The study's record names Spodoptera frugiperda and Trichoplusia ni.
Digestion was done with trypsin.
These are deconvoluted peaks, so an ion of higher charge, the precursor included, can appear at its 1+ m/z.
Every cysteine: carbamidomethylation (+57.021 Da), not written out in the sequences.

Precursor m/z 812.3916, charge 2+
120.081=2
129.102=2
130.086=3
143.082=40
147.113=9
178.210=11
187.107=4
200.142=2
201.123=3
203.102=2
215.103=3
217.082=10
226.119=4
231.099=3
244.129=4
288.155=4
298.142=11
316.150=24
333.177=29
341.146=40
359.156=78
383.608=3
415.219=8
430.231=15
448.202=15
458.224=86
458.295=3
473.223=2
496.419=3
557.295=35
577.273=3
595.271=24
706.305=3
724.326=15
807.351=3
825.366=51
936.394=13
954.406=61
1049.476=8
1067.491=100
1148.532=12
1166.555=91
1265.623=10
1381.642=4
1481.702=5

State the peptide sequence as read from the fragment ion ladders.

The precursor at m/z 812.3916 with charge 2+ has a neutral mass of 1622.769 Da.

y-ion ladder, read starting at the C-terminus, from H2O plus a proton (19.018):
y1 147.113: +128.095 = K
y? 333.177: +186.064 = possibly W, or A + D, or E + G
y? 448.202: +115.025 = D
y? 595.271: +147.069 = F
y? 825.366: +230.095 = possibly E + T, or M + V
y? 954.406: +129.040 = E
y? 1067.491: +113.085 = L/I
y? 1166.555: +99.064 = V
y? 1265.623: +99.068 = V
y? 1481.702: +216.079 = possibly D + T, or E + S
Final y -> MH+: 142.07 = a mass that would fit A + A

b fragments, read from the N-terminus, starting with one proton (1.007):
b? 143.082: +142.075 = a mass that would fit A + A
b? 244.129: +101.047 = T
b? 359.156: +115.027 = D
b? 458.224: +99.068 = V
b? 557.295: +99.071 = V

Reading, N- to C-terminus: <142.075>TDVVLE<230.095>FD<186.064>K (unresolved stretches are given as masses). Mass does not tell L from I, so L stands for either.

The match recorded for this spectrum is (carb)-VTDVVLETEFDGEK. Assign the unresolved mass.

(carb)-V weighs 142.074, for the gap of 142.075.
TE weighs 230.090, for the gap of 230.095.
GE weighs 186.064, for the gap of 186.064.
The peptide's calculated mass is 1622.768 Da.

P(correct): 90%
Annotation: 147.113 is y1; 333.177 is y3; 448.202 is y4; 595.271 is y5; 825.366 is y7; 954.406 is y8; 1067.491 is y9; 1166.555 is y10; 1265.623 is y11; 1481.702 is y13; 143.082 is b1; 244.129 is b2; 359.156 is b3; 458.224 is b4; 557.295 is b5; 129.102 is y1-H2O; 130.086 is y1-NH3; 316.150 is y3-NH3; 706.305 is y6-H2O; 807.351 is y7-H2O; 936.394 is y8-H2O; 1049.476 is y9-H2O; 226.119 is b2-H2O; 341.146 is b3-H2O; 430.231 is a4; 187.107 is internal-DV-CO; 203.102 is internal-ET-CO; 215.103 is internal-DV; 217.082 is internal-TD; 231.099 is internal-ET; 415.219 is internal-TDVV; 473.223 is internal-LETE; 120.081 is Imm-F